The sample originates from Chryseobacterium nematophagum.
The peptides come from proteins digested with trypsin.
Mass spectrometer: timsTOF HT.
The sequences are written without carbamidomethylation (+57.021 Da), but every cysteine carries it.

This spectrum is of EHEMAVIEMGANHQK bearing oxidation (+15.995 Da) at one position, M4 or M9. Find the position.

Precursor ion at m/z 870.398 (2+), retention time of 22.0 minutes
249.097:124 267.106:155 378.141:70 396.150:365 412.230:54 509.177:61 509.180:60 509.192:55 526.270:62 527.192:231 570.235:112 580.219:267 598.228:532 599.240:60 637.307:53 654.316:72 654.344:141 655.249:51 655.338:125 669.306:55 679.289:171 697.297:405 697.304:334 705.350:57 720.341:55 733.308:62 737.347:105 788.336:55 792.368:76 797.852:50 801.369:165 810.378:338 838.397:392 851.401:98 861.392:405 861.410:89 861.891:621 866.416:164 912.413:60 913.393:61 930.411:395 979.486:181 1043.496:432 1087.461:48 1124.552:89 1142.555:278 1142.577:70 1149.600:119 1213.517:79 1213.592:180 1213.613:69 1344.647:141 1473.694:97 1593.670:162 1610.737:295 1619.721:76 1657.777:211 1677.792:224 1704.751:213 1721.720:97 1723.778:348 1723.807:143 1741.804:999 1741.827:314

EHEMAVIEM(ox)GANHQK, modified at M9. M9 accounts for b5 at 598.228, b6 at 697.297 and y9 at 1043.496, which M4 cannot do.

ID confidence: high
Assigned peaks:
| m/z | ion |
|---|---|
| 249.097 | b2-H2O |
| 267.106 | b2 |
| 378.141 | b3-H2O |
| 396.150 | b3 |
| 412.230 | y3 |
| 509.180 | b4-H2O |
| 526.270 | y4 |
| 527.192 | b4 |
| 570.235 | a5 |
| 580.219 | b5-H2O |
| 598.228 | b5 |
| 637.307 | y6-NH3 |
| 654.344 | y6 |
| 669.306 | a6 |
| 679.289 | b6-H2O |
| 697.297 | b6 |
| 705.350 | y13-CH4SO^2+ |
| 733.308 | b13^2+ |
| 737.347 | y13^2+ |
| 788.336 | b14-H2O^2+ |
| 792.368 | b7-H2O |
| 801.369 | y7 |
| 810.378 | b7 |
| 838.397 | precursor-CH4SO^2+ |
| 861.392 | precursor-H2O^2+ |
| 861.891 | precursor-NH3^2+ |
| 866.416 | y8-CH4SO |
| 912.413 | y8-H2O |
| 913.393 | y8-NH3 |
| 930.411 | y8 |
| 1043.496 | y9 |
| 1124.552 | y10-H2O |
| 1142.555 | y10 |
| 1149.600 | y11-CH4SO |
| 1213.592 | y11 |
| 1344.647 | y12 |
| 1473.694 | y13 |
| 1593.670 | b14 |
| 1610.737 | y14 |